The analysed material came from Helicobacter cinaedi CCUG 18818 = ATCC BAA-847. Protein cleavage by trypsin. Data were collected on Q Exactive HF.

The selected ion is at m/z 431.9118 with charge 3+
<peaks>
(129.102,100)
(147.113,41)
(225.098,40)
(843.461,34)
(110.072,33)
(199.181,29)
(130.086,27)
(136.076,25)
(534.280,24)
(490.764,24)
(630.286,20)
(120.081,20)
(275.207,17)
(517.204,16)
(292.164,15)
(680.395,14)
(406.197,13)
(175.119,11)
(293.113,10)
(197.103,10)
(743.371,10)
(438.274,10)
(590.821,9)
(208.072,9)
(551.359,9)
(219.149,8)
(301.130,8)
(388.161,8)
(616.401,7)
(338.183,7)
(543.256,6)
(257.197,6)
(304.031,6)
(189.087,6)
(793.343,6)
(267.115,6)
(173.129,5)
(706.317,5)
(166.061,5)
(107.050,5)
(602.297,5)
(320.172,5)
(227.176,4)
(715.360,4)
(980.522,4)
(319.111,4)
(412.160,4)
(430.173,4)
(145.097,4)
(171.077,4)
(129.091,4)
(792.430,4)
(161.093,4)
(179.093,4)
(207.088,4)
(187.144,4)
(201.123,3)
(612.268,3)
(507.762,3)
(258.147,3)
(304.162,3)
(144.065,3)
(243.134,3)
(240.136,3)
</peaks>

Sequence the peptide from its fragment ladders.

The precursor is at m/z 431.9118, its charge is 3+, and its neutral mass is 1292.714 Da.

y series, C-terminal end first, starting from the mass of water plus a proton (19.018):
y1 147.113: +128.095 = K
y2 275.207: +128.094 = K
y3 438.274: +163.067 = Y
y4 551.359: +113.085 = L/I
y5 680.395: +129.036 = E
y6 843.461: +163.066 = Y
y7 980.522: +137.061 = H
Remainder from the last y ion to MH+: 313.20 = a stretch of undetermined residues

From a start of one proton (1.007), the b ions read from the N-terminal end:
b2 227.176: +226.169 = tentatively L/I + L/I
b(n) 743.371: +516.195 = a stretch of undetermined residues

The complement of y 980.522 lies 87.03 from b 227.176: S

Putting the steps together: {226.169}SHYELYKK. This is not a full sequence. L stands for leucine or isoleucine, which have the same mass.

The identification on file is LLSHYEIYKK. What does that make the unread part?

LL weighs 226.168, for the gap of 226.169.
Total: 1292.713 Da calculated, 1292.714 Da from the precursor.

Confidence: firm
Ion assignments:
147.113	y1+
275.207	y2+
438.274	y3+
551.359	y4+
680.395	y5+
843.461	y6+
980.522	y7+
490.764	y7++
534.280	y8++
590.821	y9++
227.176	b2+
743.371	b6+
129.102	y1-H2O+
130.086	y1-NH3+
257.197	y2-H2O+
199.181	a2+
173.129	internal LS-CO
197.103	internal SH-CO
201.123	internal LS
207.088	internal SH-H2O
225.098	internal SH
243.134	internal EI
292.164	internal YK
293.113	internal YE
301.130	internal HY
320.172	internal LSH-H2O
338.183	internal LSH
388.161	internal SHY
406.197	internal YEI
412.160	internal HYE-H2O
430.173	internal HYE
517.204	internal SHYE
543.256	internal HYEI
110.072	H immonium
136.076	Y immonium